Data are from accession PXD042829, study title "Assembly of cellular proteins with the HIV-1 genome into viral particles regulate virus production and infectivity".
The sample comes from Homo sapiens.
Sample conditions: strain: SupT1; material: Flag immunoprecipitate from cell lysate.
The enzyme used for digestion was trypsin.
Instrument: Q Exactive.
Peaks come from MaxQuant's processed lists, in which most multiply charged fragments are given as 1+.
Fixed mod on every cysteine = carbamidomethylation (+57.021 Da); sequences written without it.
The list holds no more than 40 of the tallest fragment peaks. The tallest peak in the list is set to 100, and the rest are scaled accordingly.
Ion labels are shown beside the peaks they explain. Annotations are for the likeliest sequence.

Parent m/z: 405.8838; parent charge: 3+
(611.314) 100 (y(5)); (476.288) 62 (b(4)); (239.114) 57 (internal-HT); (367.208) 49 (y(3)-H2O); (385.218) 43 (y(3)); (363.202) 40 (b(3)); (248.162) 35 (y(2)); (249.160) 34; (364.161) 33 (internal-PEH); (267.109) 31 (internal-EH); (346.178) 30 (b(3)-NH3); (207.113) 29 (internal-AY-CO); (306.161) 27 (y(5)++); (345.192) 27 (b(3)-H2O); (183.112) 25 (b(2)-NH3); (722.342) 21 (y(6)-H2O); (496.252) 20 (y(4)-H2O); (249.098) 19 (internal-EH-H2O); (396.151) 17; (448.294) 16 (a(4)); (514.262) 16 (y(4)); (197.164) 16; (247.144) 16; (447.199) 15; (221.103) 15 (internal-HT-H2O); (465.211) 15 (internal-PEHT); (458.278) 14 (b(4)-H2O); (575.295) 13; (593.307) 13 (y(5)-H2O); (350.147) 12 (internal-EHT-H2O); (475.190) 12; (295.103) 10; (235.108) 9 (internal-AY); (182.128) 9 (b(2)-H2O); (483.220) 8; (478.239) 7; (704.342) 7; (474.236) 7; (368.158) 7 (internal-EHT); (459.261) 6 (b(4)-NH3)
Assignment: KAYLEPEHTK - 99%
Mods: none
Elemental formula: C55H86N14O17
Calculated mass: 1214.6295 Da
Precursor error: +0.0 ppm
Explained intensity: 83%
Organism: Homo sapiens
Neutral mass: 1214.630 Da
Residues whose order the peaks leave open: K1-Y3, T9-K10